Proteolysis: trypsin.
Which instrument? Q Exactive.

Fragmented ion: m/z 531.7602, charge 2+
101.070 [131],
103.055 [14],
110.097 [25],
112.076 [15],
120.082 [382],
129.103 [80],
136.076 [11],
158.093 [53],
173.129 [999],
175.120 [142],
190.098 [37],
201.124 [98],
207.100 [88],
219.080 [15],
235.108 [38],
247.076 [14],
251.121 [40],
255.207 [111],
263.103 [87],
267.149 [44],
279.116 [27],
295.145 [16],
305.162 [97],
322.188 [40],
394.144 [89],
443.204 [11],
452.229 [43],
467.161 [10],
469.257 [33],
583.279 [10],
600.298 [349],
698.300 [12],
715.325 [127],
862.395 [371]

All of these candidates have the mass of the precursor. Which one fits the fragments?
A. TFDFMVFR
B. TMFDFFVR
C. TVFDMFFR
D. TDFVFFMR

Choose C, TVFDMFFR. Ion types: b and y; matched: 2 for A, 1 for B, 7 for C and 2 for D.

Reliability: very strong
Fragment ions: [(120.082, "immonium F"), (158.093, "y1-NH3"), (173.129, "a2"), (175.120, "y1"), (201.124, "b2"), (219.080, "int DM-CO"), (235.108, "int FD-CO"), (247.076, "int DM"), (251.121, "int MF-CO"), (263.103, "int FD"), (267.149, "int FF-CO"), (279.116, "int MF"), (295.145, "int FF"), (305.162, "y2-NH3"), (322.188, "y2"), (394.144, "int FDM"), (452.229, "y3-NH3"), (469.257, "y3"), (600.298, "y4"), (698.300, "y5-NH3"), (715.325, "y5"), (862.395, "y6")]